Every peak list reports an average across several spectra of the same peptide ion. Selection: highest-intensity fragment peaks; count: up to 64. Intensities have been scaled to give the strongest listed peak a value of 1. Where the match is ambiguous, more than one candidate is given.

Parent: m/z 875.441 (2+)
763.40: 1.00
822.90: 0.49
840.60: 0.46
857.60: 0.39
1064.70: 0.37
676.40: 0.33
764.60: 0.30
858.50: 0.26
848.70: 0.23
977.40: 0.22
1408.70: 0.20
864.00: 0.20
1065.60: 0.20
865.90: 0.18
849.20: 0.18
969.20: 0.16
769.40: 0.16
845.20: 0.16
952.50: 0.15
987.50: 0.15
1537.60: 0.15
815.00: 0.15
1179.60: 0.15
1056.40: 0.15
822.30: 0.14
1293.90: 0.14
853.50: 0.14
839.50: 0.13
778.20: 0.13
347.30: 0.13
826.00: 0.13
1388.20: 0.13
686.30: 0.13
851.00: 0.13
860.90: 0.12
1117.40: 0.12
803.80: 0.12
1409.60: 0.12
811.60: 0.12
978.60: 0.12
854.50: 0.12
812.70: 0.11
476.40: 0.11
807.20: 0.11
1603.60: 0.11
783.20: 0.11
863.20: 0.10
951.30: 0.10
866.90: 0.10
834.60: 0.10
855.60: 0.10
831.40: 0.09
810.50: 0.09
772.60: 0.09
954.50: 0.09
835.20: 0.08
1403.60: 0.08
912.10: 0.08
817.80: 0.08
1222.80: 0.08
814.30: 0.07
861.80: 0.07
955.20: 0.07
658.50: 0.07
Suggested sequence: VLEDNDSTISSLESLK (confident)
Calculated monoisotopic mass: 1748.8680 Da
Bond coverage: 9 of 15
From protein: Spindle pole body component alp14 (alp14, O94534)
Position in protein: 641-656
Species: Schizosaccharomyces pombe
Order taken from the database: D4-N5, S7-I9, S11-L12, S14-K16
Interpreted peaks: 347.30: y3, 476.40: y4, 676.40: y6, 686.30: b6, 763.40: y7, 764.60: y7 iso1, 769.40: y14^2, 826.00: y15^2, 987.50: b9, 1056.40: b10-H2O, 1064.70: y10, 1065.60: y10 iso1, 1179.60: y11, 1403.60: b13, 1408.70: y13, 1409.60: y13 iso1, 1537.60: y14

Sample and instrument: Organism: Schizosaccharomyces pombe. Fragmentation mode: CID. MS2 resolution: low (0.5 m/z tolerance).